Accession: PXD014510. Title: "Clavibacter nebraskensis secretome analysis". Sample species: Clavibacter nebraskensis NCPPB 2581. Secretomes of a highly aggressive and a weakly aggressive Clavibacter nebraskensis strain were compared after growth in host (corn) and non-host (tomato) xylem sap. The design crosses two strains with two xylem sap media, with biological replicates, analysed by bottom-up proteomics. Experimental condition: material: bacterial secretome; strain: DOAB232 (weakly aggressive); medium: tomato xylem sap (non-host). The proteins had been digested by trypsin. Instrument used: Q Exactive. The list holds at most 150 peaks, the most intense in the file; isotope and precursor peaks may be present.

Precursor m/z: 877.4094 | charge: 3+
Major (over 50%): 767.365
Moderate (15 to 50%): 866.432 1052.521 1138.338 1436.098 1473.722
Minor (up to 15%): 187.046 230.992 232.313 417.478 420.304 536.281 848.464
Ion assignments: 536.281: y4, 767.365: y7, 866.432: y8, 1052.521: y9
Proposed peptide: GDGEVFAAYGPASDVAAWVGSSPYTR
Confidence in the match: 0.60
Alternatives: none
Neutral mass: 2629.206 Da